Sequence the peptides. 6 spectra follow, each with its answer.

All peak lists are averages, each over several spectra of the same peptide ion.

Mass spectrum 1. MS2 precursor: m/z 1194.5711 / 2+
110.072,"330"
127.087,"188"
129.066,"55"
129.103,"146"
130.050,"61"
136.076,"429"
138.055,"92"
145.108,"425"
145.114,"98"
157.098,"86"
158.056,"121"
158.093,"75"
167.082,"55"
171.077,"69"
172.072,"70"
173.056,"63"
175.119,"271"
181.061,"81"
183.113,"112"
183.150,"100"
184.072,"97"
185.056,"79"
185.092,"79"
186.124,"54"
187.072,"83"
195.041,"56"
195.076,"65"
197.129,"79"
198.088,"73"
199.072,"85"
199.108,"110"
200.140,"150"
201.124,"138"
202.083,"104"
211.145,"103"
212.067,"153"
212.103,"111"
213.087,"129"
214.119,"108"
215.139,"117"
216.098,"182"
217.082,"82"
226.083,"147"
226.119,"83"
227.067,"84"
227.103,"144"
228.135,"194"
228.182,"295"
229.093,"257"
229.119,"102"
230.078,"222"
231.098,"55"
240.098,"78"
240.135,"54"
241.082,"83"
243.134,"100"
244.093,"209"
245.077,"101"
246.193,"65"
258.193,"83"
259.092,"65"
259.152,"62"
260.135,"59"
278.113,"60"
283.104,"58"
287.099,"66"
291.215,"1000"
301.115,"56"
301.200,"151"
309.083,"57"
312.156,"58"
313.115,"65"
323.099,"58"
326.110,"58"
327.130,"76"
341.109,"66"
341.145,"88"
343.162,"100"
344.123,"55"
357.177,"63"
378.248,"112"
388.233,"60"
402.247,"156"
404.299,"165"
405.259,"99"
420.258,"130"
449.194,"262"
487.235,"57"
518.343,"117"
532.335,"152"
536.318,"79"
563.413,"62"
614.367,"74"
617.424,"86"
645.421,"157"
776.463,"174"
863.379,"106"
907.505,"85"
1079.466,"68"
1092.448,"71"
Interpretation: [+144.1021]-DK[+144.1021]LMMLFESVNNNDNC[+57.0215]R (90%)
Modifications: an iTRAQ 4-plex tag on the N-terminus, an iTRAQ 4-plex tag on K2 and carbamidomethylation on C16 | Chemical formula: C93[13C]6H162N28[15N]2O32S3 | Share of listed intensity explained: 15%
Assignments:
| m/z | ion |
|---|---|
| 145.108 | intact tag |
| 158.093 | y1-NH3 |
| 175.119 | y1 |
| 260.135 | b1 |
| 449.194 | y3 |
| 532.335 | b2 |
| 617.424 | a3 |
| 645.421 | b3 |
| 776.463 | b4 |
| 907.505 | b5 |
| 1092.448 | y9 |

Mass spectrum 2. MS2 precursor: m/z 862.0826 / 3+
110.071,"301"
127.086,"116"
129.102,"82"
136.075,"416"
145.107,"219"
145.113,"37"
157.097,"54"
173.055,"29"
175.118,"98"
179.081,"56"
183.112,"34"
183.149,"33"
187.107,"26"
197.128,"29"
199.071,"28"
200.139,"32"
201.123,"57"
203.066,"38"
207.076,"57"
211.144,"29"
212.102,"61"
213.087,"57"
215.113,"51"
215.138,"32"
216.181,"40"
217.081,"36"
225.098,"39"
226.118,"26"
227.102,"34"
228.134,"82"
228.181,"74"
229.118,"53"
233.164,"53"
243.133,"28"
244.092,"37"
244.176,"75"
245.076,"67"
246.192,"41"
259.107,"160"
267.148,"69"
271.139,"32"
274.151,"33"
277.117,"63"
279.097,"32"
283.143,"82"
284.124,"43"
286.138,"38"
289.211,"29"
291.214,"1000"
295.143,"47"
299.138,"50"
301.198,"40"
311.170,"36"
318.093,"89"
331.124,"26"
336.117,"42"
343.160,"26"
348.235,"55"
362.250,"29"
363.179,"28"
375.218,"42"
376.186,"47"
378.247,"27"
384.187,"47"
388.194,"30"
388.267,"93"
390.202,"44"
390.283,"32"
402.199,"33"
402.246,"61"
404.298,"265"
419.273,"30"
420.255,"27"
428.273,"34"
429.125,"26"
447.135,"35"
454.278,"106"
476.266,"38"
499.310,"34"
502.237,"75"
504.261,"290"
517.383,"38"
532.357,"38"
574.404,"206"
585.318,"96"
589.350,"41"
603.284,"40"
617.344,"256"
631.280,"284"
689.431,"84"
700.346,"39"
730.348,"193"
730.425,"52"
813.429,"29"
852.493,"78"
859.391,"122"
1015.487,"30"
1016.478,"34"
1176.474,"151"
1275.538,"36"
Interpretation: [+144.1021]-ENNEVESDDVFFYYDGLIK[+144.1021] (99%)
Modifications: an iTRAQ 4-plex tag on the N-terminus and an iTRAQ 4-plex tag on K19 | Chemical formula: C112[13C]6H170N24[15N]2O39 | Share of listed intensity explained: 44%
Assignments:
| m/z | ion |
|---|---|
| 136.075 | Y immonium |
| 145.107 | intact tag |
| 274.151 | b1 |
| 286.138 | internal-DGL |
| 291.214 | y1 |
| 318.093 | internal-SDD |
| 336.117 | internal-YDG |
| 343.160 | internal-NEV |
| 388.194 | b2 |
| 404.298 | y2 |
| 447.135 | internal-ESDD |
| 502.237 | b3 |
| 517.383 | y3 |
| 574.404 | y4 |
| 603.284 | a4 |
| 631.280 | b4 |
| 689.431 | y5 |
| 730.348 | b5 |
| 852.493 | y6 |
| 859.391 | b6 |
| 1176.474 | b9 |
| 1275.538 | b10 |

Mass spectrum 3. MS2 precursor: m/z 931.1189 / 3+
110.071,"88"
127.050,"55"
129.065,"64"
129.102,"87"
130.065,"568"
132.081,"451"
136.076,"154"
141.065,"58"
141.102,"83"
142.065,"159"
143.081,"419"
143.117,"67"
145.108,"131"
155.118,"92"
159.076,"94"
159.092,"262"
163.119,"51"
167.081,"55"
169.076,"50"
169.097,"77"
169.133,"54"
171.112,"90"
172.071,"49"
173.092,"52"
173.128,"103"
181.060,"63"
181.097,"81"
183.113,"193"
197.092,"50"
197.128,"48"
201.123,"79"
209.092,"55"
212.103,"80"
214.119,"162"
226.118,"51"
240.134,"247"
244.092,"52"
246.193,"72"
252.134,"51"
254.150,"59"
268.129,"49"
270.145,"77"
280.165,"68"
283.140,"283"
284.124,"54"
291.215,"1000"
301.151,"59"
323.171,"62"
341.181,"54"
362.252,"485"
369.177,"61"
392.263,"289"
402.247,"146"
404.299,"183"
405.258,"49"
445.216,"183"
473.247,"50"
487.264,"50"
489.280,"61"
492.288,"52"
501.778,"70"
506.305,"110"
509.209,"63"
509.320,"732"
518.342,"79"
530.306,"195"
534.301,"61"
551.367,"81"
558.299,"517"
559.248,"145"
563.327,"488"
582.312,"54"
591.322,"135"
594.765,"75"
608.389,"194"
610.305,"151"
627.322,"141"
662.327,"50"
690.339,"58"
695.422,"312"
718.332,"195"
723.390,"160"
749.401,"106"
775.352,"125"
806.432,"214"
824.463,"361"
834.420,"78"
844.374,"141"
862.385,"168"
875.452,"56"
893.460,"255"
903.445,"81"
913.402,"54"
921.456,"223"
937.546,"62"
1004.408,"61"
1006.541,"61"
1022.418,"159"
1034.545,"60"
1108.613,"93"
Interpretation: [+144.1021]-DQGLC[+57.0215]GSC[+57.0215]WAFASVGNIESVFAK[+144.1021] (99%)
Modifications: an iTRAQ 4-plex tag on the N-terminus, carbamidomethylation on C5, carbamidomethylation on C8 and an iTRAQ 4-plex tag on K23 | Chemical formula: C117[13C]6H187N31[15N]2O37S2 | Share of listed intensity explained: 37%
Assignments:
| m/z | ion |
|---|---|
| 145.108 | intact tag |
| 159.092 | W immonium |
| 291.215 | y1 |
| 362.252 | y2 |
| 445.216 | b3 |
| 509.320 | y3 |
| 530.306 | a4 |
| 558.299 | b4 |
| 608.389 | y4 |
| 690.339 | a5 |
| 695.422 | y5 |
| 718.332 | b5 |
| 775.352 | b6 |
| 824.463 | y6 |
| 844.374 | b7-H2O |
| 862.385 | b7 |
| 937.546 | y7 |
| 1004.408 | b8-H2O |
| 1022.418 | b8 |
| 1108.613 | y9 |

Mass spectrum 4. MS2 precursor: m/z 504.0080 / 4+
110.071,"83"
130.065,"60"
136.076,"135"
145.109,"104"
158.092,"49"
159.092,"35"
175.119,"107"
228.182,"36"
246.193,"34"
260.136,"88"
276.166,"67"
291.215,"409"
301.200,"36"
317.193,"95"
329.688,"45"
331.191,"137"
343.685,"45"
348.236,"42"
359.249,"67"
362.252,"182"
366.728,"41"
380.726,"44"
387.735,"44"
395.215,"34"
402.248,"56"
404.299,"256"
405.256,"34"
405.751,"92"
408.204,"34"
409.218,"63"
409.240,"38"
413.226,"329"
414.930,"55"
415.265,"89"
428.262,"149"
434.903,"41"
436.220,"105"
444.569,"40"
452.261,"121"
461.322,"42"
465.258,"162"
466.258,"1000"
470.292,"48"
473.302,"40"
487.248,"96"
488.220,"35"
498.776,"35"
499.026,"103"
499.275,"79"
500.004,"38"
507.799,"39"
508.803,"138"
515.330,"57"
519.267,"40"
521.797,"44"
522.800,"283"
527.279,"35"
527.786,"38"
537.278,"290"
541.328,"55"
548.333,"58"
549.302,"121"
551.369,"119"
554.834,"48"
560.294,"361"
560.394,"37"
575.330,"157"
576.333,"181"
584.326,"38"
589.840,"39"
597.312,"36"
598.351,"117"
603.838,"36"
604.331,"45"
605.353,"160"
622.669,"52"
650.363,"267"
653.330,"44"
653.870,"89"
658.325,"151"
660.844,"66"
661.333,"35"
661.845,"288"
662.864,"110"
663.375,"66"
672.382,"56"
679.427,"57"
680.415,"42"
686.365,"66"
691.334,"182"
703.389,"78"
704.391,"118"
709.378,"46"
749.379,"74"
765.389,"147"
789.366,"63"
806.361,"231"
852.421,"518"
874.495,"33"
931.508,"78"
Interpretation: [+144.1021]-DK[+144.1021]EVGNLYDMFHTR (99%)
Modifications: an iTRAQ 4-plex tag on the N-terminus and an iTRAQ 4-plex tag on K2 | Chemical formula: C83[13C]6H137N23[15N]2O26S | Share of listed intensity explained: 35%
Assignments:
| m/z | ion |
|---|---|
| 110.071 | H immonium |
| 136.076 | Y immonium |
| 145.109 | intact tag |
| 158.092 | y1-NH3 |
| 175.119 | y1 |
| 260.136 | b1 |
| 276.166 | y2 |
| 331.191 | b3 2+ |
| 380.726 | b4 2+ |
| 395.215 | y3-H2O |
| 409.240 | b5 2+ |
| 413.226 | y3 |
| 466.258 | b6 2+ |
| 522.800 | b7 2+ |
| 560.294 | y4 |
| 604.331 | b8 2+ |
| 653.330 | b9-NH3 2+ |
| 661.845 | b9 2+ |
| 691.334 | y5 |
| 806.361 | y6 |
| 931.508 | b6 |

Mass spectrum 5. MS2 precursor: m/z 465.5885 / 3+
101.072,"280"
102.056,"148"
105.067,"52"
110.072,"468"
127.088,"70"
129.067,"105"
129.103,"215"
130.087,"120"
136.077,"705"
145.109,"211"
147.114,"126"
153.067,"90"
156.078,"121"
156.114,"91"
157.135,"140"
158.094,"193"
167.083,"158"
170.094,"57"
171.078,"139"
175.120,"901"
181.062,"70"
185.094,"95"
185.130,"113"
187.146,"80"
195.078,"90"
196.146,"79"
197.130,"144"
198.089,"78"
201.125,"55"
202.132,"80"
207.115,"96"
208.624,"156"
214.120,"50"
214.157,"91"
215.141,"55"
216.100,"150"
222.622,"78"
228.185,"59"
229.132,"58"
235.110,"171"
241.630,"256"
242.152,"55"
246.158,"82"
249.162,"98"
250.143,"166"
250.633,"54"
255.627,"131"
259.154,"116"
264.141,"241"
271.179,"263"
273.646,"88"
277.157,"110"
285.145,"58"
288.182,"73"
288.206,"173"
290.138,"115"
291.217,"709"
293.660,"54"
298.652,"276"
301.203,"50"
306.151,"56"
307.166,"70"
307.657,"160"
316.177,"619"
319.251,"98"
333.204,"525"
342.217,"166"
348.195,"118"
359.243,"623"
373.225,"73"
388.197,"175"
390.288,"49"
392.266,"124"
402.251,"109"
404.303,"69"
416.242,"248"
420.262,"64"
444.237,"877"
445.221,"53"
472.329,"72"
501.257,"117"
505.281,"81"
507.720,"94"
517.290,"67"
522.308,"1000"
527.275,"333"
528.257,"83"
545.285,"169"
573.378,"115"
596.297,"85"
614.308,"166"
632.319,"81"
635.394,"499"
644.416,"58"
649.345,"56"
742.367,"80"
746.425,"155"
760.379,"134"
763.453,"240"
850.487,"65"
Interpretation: [+144.1021]-GGGQTSQIYAIR (99%)
Modifications: an iTRAQ 4-plex tag on the N-terminus | Chemical formula: C57[13C]3H99N18[15N]O19 | Share of listed intensity explained: 57%
Assignments:
| m/z | ion |
|---|---|
| 101.072 | Q immonium |
| 136.077 | Y immonium |
| 145.109 | intact tag |
| 157.135 | internal-AI-CO |
| 158.094 | y1-NH3 |
| 175.120 | y1 |
| 185.130 | internal-AI |
| 198.089 | internal-SQ-H2O |
| 202.132 | b1 |
| 207.115 | internal-YA-CO |
| 214.157 | internal-QI-CO |
| 216.100 | internal-SQ |
| 235.110 | internal-YA |
| 242.152 | internal-QI |
| 249.162 | internal-IY-CO |
| 259.154 | b2 |
| 271.179 | y2-NH3 |
| 277.157 | internal-IY |
| 288.182 | a3 |
| 288.206 | y2 |
| 316.177 | b3 |
| 342.217 | y3-NH3 |
| 348.195 | internal-IYA |
| 359.243 | y3 |
| 416.242 | a4 |
| 444.237 | b4 |
| 505.281 | y4-NH3 |
| 517.290 | a5 |
| 522.308 | y4 |
| 527.275 | b5-H2O |
| 528.257 | b5-NH3 |
| 545.285 | b5 |
| 614.308 | b6-H2O |
| 632.319 | b6 |
| 635.394 | y5 |
| 742.367 | b7-H2O |
| 746.425 | y6-NH3 |
| 760.379 | b7 |
| 763.453 | y6 |
| 850.487 | y7 |

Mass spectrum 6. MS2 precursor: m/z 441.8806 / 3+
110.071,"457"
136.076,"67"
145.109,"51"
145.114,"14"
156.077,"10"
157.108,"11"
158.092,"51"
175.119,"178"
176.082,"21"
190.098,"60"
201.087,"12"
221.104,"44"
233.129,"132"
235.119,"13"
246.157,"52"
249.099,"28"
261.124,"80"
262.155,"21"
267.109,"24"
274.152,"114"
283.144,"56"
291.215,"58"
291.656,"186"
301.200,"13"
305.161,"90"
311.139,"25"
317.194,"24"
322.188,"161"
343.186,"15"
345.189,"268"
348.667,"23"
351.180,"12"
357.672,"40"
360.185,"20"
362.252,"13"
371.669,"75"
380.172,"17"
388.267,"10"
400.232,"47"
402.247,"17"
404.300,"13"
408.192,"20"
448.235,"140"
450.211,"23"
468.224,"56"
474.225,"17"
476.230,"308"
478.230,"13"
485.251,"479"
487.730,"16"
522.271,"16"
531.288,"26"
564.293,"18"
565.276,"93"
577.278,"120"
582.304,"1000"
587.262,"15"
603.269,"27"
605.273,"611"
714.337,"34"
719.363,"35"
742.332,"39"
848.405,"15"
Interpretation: [+144.1021]-EAMEHPYFR (99%)
Modifications: an iTRAQ 4-plex tag on the N-terminus | Chemical formula: C57[13C]3H86N15[15N]O16S | Share of listed intensity explained: 90%
Assignments:
| m/z | ion |
|---|---|
| 110.071 | H immonium |
| 136.076 | Y immonium |
| 145.109 | intact tag |
| 157.108 | y1-H2O |
| 158.092 | y1-NH3 |
| 175.119 | y1 |
| 233.129 | internal-PY-CO |
| 235.119 | internal-HP |
| 246.157 | a1 |
| 249.099 | internal-EH-H2O |
| 261.124 | internal-PY |
| 267.109 | internal-EH |
| 274.152 | b1 |
| 283.144 | y4-NH3 2+ |
| 291.656 | y4 2+ |
| 305.161 | y2-NH3 |
| 311.139 | internal-YF |
| 317.194 | a2 |
| 322.188 | y2 |
| 345.189 | b2 |
| 360.185 | y5 2+ |
| 371.669 | b5 2+ |
| 408.192 | internal-PYF |
| 448.235 | a3 |
| 468.224 | y3-NH3 |
| 476.230 | b3 |
| 485.251 | y3 |
| 564.293 | y4-H2O |
| 565.276 | y4-NH3 |
| 577.278 | a4 |
| 582.304 | y4 |
| 587.262 | b4-H2O |
| 605.273 | b4 |
| 714.337 | a5 |
| 719.363 | y5 |
| 742.332 | b5 |
| 848.405 | y6 |

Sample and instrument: Organism(s): Plasmodium falciparum. Fragmentation used: HCD.